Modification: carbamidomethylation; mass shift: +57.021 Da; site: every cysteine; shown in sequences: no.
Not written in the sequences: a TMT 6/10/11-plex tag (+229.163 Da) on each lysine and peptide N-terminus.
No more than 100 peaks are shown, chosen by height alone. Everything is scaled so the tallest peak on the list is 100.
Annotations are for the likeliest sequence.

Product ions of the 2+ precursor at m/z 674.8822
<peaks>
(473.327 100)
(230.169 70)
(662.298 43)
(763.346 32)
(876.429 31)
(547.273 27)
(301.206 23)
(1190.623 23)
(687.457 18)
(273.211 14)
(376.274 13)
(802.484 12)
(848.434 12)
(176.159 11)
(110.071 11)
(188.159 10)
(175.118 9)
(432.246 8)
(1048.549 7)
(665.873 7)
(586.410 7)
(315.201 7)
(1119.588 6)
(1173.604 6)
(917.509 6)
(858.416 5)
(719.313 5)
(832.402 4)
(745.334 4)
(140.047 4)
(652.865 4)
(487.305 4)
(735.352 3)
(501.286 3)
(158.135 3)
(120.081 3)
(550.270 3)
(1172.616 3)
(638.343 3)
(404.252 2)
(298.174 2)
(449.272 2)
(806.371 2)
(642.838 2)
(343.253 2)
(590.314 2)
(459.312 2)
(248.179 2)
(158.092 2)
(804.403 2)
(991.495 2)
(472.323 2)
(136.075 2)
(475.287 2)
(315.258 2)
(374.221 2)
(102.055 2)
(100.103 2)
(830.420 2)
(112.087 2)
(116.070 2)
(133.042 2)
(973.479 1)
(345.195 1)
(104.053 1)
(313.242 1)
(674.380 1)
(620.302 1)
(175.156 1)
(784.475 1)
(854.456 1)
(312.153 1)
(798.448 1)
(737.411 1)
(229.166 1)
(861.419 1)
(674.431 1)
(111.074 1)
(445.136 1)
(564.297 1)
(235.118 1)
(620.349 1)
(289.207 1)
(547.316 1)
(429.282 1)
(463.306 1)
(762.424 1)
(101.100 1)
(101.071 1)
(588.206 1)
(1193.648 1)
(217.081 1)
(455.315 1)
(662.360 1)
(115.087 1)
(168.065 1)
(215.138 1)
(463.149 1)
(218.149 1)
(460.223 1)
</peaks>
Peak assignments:
immonium M: 104.05
int TL: 215.14
int DT: 217.08
cleaved tag: 230.17
a1: 273.21
b1: 301.21
y1: 376.27
a2: 404.25
b2: 432.25
y2-H2O: 455.32
int MDDT: 463.15
y2: 473.33
b3: 547.27
y3: 586.41
b4: 662.30
precursor-H2O++: 665.87
y4: 687.46
a5: 735.35
b5-H2O: 745.33
b5: 763.35
y5-H2O: 784.48
y5: 802.48
a6: 848.43
b6-H2O: 858.42
b6: 876.43
y6: 917.51
b7: 973.48
y7: 1048.55
Peptide: AMDDTLPK
Probability: 0.99
Modified residues: only the fixed ones
Calculated monoisotopic mass: 1347.7474 Da
Precursor error: +1.8 ppm
Source protein: Hemicentin-1-like von Willebrand factor A domain-containing protein (NEMVEDRAFT_v1g207416, A7S664)
Protein's organism: Nematostella vectensis
Neutral mass: 1347.750 Da
Termini: one end was not made by the enzyme

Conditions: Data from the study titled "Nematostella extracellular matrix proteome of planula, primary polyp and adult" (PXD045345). Sampled organism(s): Nematostella vectensis. Conditions of this sample: material: decellularized mesoglea (extracellular matrix). The proteins were cleaved with trypsin. Instrument: Q Exactive.